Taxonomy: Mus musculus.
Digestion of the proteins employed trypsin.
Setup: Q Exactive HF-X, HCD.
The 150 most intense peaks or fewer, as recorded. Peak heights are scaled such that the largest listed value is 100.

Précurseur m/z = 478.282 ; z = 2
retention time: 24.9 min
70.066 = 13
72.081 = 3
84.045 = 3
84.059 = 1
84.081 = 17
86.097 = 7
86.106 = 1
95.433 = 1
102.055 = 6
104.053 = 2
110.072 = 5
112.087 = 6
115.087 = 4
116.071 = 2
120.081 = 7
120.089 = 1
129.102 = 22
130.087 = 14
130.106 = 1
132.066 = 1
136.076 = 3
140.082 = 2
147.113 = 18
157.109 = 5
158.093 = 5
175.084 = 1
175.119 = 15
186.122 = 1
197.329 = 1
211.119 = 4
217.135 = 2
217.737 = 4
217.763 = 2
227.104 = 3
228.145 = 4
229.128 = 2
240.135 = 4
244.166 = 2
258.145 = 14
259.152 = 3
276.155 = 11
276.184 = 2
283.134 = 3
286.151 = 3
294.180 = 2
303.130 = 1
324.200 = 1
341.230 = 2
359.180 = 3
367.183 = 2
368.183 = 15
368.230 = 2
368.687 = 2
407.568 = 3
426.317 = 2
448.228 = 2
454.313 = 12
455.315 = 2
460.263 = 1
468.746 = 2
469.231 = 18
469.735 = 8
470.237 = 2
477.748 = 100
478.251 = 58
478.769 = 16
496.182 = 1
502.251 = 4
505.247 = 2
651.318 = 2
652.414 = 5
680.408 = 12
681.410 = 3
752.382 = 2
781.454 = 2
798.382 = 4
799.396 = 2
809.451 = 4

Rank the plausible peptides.
ARILPEEK 99%

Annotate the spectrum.
70.066 imm P
84.045 imm E-H2O
84.081 imm K-NH3
86.097 imm L/I
102.055 imm E
112.087 imm R-NH3
129.102 y1-H2O
130.087 y1-NH3
130.106 y1-H2O+i
147.113 y1
211.119 b2-NH3
228.145 b2
258.145 y2-H2O
276.155 y2
276.184 b5(2+)
324.200 b3-NH3
341.230 b3
426.317 a4
454.313 b4
455.315 b4+i
469.231 int LPEE
470.237 int LPEE+i
502.251 y4
652.414 a6
680.408 b6
681.410 b6+i
781.454 a7
809.451 b7